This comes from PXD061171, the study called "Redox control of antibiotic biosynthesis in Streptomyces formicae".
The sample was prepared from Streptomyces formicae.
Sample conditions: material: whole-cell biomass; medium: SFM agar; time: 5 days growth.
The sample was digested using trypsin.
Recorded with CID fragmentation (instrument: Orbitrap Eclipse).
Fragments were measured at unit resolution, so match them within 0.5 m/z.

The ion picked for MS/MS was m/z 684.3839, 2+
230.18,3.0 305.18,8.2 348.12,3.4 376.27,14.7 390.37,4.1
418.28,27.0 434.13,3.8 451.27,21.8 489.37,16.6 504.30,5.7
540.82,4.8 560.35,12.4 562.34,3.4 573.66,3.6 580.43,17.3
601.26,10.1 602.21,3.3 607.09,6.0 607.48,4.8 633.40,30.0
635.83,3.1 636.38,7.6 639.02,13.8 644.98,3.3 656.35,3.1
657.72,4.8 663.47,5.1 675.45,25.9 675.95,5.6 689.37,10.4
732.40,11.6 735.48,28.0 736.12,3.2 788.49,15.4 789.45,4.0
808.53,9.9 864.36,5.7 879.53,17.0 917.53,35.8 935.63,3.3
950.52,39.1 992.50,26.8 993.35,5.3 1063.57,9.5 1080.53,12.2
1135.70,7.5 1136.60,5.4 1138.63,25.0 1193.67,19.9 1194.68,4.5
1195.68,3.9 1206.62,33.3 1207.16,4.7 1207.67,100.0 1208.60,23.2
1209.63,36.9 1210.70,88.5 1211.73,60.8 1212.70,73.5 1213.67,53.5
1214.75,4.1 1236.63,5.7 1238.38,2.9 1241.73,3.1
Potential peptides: {"(tmtpro)-AGAEVGQYLR": "99%"}
Bond coverage: 9 of 9
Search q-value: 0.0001
Observed mass: 1366.753 Da
Stretches of unproven order: none
Assignments:
230.18,3.0 [?] 305.18,8.2 [?] 348.12,3.4 [?] 376.27,14.7 [b1] 390.37,4.1 [?]
418.28,27.0 [?] 434.13,3.8 [?] 451.27,21.8 [y3] 489.37,16.6 [?] 504.30,5.7 [b3]
540.82,4.8 [?] 560.35,12.4 [?] 562.34,3.4 [y4-NH3] 573.66,3.6 [?] 580.43,17.3 [?]
601.26,10.1 [?] 602.21,3.3 [?] 607.09,6.0 [?] 607.48,4.8 [?] 633.40,30.0 [b4]
635.83,3.1 [?] 636.38,7.6 [y5] 639.02,13.8 [?] 644.98,3.3 [?] 656.35,3.1 [?]
657.72,4.8 [?] 663.47,5.1 [?] 675.45,25.9 [precursor-H2O++] 675.95,5.6 [?] 689.37,10.4 [?]
732.40,11.6 [b5] 735.48,28.0 [y6] 736.12,3.2 [?] 788.49,15.4 [?] 789.45,4.0 [b6]
808.53,9.9 [?] 864.36,5.7 [y7] 879.53,17.0 [?] 917.53,35.8 [b7] 935.63,3.3 [y8]
950.52,39.1 [?] 992.50,26.8 [y9] 993.35,5.3 [y9 isotope] 1063.57,9.5 [b8-NH3] 1080.53,12.2 [b8]
1135.70,7.5 [?] 1136.60,5.4 [?] 1138.63,25.0 [?] 1193.67,19.9 [b9] 1194.68,4.5 [b9 isotope]
1195.68,3.9 [?] 1206.62,33.3 [?] 1207.16,4.7 [?] 1207.67,100.0 [?] 1208.60,23.2 [?]
1209.63,36.9 [?] 1210.70,88.5 [?] 1211.73,60.8 [?] 1212.70,73.5 [?] 1213.67,53.5 [?]
1214.75,4.1 [?] 1236.63,5.7 [?] 1238.38,2.9 [?] 1241.73,3.1 [?]